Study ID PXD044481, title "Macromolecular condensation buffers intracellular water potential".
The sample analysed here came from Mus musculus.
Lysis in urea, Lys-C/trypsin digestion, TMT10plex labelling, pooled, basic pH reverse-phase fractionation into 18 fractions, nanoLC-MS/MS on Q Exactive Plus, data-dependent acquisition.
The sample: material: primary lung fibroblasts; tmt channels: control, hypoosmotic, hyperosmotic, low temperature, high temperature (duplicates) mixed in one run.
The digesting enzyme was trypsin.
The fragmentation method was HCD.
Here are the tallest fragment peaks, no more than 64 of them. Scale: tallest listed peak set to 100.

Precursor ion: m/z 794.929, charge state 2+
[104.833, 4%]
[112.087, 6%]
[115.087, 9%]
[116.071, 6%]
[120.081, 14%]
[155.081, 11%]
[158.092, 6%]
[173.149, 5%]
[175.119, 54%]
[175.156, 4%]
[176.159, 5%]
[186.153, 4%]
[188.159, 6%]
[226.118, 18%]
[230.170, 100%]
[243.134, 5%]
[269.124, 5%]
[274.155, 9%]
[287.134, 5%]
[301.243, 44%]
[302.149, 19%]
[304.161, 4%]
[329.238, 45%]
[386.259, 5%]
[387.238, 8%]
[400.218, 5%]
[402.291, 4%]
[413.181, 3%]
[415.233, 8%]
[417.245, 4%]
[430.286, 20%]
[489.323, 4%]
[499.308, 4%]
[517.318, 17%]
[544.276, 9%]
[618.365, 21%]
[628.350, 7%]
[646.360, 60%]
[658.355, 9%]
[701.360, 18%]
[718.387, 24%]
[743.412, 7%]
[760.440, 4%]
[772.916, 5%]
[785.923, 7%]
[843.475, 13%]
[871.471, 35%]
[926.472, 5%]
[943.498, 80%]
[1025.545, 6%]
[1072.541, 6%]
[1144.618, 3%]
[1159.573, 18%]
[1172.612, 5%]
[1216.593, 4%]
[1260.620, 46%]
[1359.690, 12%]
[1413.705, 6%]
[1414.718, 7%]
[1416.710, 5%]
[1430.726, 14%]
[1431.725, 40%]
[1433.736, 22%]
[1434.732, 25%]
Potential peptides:
- (tmt)-VTSEPQPGFLER 99%
Modifications: a TMT 6/10/11-plex tag on the N-terminus | Chemical formula: C68[13C]4H114N17[15N]O22 | Intensity explained: 77% | Protein: Transmembrane protein 43 (Tmem43, Q9DBS1) | Order taken from the database: P7-G8
Fragment ions: imm(R-NH3) (112.087); imm(F) (120.081); int(PG) (155.081); y1-NH3 (158.092); y1 (175.119); int(PQ) (226.118); whole tag (230.170); int(LE) (243.134); y2-NH3 (287.134); a1 (301.243); int(PGF) (302.149); y2 (304.161); b1 (329.238); y3-NH3 (400.218); a2 (402.291); int(PGFL) (415.233); y3 (417.245); b2 (430.286); a3 (489.323); b3-H2O (499.308); b3 (517.318); int(PGFLE) (544.276); a4 (618.365); b4-H2O (628.350); b4 (646.360); y6-NH3 (701.360); y6 (718.387); b5 (743.412); parent-H2O^2 (785.923); a6 (843.475); b6 (871.471); y8-NH3 (926.472); y8 (943.498); b8 (1025.545); y9 (1072.541); a9 (1144.618); y10 (1159.573); b9 (1172.612); y11 (1260.620)